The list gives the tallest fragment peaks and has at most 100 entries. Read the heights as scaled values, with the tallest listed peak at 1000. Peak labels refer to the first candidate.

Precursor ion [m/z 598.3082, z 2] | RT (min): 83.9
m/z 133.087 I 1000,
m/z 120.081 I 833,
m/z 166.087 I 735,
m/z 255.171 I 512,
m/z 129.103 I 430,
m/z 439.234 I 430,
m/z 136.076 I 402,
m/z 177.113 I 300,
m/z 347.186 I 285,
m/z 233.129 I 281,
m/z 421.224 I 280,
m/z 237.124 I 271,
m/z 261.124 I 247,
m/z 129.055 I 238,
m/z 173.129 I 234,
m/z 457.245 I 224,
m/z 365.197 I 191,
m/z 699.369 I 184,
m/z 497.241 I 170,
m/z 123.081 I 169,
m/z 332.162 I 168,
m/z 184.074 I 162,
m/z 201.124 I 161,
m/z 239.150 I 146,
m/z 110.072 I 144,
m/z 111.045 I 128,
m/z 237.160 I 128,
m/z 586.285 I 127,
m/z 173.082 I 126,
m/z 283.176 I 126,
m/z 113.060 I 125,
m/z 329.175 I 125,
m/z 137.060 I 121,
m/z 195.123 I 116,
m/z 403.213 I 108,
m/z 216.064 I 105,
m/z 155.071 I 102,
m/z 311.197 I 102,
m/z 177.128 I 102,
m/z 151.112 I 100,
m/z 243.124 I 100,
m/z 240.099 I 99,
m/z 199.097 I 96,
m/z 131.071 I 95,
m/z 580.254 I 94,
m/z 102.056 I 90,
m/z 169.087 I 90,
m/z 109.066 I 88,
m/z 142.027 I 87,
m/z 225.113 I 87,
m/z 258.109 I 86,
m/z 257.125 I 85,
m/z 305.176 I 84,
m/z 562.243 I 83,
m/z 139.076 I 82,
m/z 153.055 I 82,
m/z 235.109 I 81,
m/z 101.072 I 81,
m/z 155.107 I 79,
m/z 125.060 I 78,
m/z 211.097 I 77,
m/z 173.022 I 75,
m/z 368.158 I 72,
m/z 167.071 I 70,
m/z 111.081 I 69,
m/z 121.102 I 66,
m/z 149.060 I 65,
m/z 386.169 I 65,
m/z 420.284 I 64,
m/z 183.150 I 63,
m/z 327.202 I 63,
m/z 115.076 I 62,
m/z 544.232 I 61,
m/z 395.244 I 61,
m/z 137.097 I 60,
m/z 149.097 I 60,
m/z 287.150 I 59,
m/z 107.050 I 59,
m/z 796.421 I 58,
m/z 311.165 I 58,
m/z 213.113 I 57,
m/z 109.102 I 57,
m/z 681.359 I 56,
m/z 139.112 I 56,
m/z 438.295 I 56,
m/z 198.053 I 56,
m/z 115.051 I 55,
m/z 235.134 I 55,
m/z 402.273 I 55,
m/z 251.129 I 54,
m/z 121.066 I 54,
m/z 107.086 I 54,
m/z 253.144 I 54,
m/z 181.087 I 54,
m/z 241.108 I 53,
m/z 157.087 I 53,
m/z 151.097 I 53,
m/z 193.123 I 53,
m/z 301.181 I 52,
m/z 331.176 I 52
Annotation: 166.09 -> y1 +F; 237.12 -> y2 +A; 497.24 -> y4 +PY; 201.12 -> b2 +SL; 586.29 -> b5 +EQQ; 699.37 -> b6 +L; 796.42 -> b7 +P; 681.36 -> b6-H2O; 173.13 -> a2; 332.16 -> internal-PYA; 368.16 -> internal-EQQ-H2O; 386.17 -> internal-EQQ; 101.07 -> immonium Q; 102.06 -> immonium E; 120.08 -> immonium F; 136.08 -> immonium Y
Shortlist:
1. SLEQQLPYAF (very high)
Monoisotopic mass: 1194.5921 Da
Precursor error: +8.2 ppm
Intensity explained: 26%
Backbone bonds with an ion: 6 of 9
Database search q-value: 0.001
Protein match: CREB-regulated transcription coactivator 1 (Crtc1, Q68ED7)
Protein positions: 344-353
Species: Mus musculus
Precursor neutral mass: 1194.602 Da
Stretches of unproven order: S1-L2, E3-Q5

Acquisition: This one is from Mus musculus. Sample details: material: brain; strain: C57BL/KS; genotype: Lepr db/+; health: lean control; time: age 15 weeks. These peptides were analyzed without prior protease digestion. The fragments were produced by HCD.